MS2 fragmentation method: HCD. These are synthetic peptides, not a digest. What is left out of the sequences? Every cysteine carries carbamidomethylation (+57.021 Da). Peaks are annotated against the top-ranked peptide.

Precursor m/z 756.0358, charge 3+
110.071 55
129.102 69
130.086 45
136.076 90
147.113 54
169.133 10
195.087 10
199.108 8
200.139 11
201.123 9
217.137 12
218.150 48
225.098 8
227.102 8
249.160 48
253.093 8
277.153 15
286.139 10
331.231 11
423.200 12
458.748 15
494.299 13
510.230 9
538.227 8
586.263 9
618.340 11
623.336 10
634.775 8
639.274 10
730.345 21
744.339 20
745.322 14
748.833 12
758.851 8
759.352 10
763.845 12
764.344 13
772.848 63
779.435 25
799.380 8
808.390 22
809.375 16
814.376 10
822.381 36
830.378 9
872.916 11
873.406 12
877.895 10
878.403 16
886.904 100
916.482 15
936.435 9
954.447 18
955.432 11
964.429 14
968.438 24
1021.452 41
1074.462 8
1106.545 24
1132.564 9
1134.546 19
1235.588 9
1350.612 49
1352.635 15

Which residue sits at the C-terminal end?
Lysine, K.

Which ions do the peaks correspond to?
| m/z | ion |
|---|---|
| 110.071 | imm H |
| 129.102 | y1-H2O |
| 130.086 | y1-NH3 |
| 136.076 | imm Y |
| 147.113 | y1 |
| 195.087 | internal HG |
| 200.139 | y2-H2O |
| 201.123 | y2-NH3 |
| 218.150 | y2 |
| 225.098 | internal DH-CO |
| 249.160 | a2 |
| 253.093 | internal DH |
| 277.153 | b2 |
| 286.139 | internal GVE |
| 331.231 | y3 |
| 423.200 | internal HGVE |
| 458.748 | y8++ |
| 494.299 | y4 |
| 618.340 | b5 |
| 623.336 | y5 |
| 744.339 | b13++ |
| 763.845 | b14-H2O++ |
| 764.344 | b14-NH3++ |
| 772.848 | b14++ |
| 779.435 | y7 |
| 822.381 | b15++ |
| 877.895 | b16-H2O++ |
| 878.403 | b16-NH3++ |
| 886.904 | b16++ |
| 916.482 | y8 |
| 936.435 | a8 |
| 964.429 | b8 |
| 968.438 | b17++ |
| 1021.452 | b9 |
| 1106.545 | a10 |
| 1132.564 | y10 |
| 1134.546 | b10 |
| 1235.588 | b11 |
| 1350.612 | b12 |

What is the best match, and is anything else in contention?
- YLNARGCEGITDHGVEYLAK - 99%

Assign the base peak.
Ion: b16++. m/z: 886.904. Corresponds to the first 16 residues (YLNARGCEGITDHGVE), charge 2+.

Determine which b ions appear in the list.
b2, b5, b8, b9, b10, b11, b12, b13, b14, b15, b16 and b17.